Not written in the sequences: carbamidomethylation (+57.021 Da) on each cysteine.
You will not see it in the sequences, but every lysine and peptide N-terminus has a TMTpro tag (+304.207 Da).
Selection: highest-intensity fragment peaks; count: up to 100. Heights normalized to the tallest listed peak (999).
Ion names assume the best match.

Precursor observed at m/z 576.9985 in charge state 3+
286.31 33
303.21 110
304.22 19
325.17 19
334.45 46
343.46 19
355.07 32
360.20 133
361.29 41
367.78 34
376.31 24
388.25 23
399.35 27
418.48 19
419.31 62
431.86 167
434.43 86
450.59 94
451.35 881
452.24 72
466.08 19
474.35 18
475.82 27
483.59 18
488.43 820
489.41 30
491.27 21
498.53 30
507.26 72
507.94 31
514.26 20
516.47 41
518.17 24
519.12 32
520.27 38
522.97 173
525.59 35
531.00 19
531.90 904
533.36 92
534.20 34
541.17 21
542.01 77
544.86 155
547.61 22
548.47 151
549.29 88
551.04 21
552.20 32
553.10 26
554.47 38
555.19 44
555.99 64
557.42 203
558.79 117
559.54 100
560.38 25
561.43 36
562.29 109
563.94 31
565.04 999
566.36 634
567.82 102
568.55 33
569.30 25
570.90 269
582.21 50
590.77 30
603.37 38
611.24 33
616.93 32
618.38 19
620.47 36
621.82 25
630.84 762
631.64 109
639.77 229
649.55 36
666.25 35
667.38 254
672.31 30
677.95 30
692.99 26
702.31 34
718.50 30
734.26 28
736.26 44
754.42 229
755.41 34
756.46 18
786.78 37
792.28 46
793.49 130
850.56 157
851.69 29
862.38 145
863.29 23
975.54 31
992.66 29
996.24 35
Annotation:
451.35,y1
667.38,y3
754.42,y4
434.43,y5++
603.37,b3
862.38,b5
431.86,b5++
975.54,b6
488.43,b6++
531.90,b7++
639.77,b9++
562.29,y2-H2O
522.97,b7-H2O++
566.36,b8-H2O++
630.84,b9-H2O++
376.31,a1
452.24,y1 M+1
755.41,y4 M+1
863.29,b5 M+1
Interpretation: VQAMQISSEK
Probability correct: 99%
Other contenders: none
Mods: only the fixed ones | Chemical formula: C62[13C]14H131N15[15N]4O23S | Share of listed intensity explained: 52% | Cleavages seen: 5 of 9 | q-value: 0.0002 | Taxon: Homo sapiens | Neutral mass: 1727.974 Da

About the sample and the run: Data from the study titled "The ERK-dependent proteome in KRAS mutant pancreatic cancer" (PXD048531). The sample under study is from Homo sapiens. Conditions of this sample: material: cultured cells; health: pancreatic ductal adenocarcinoma (KRAS mutant); extract: total peptides (global proteome); multiplexed conditions: SCH772984 1 uM vs vehicle (DMSO), 1 h and 24 h; fraction: 8. The peptides come from proteins digested with trypsin. The mass spectrometer used was Orbitrap Fusion Lumos, with CID as the fragmentation method. MS2 resolution: low (0.5 m/z tolerance).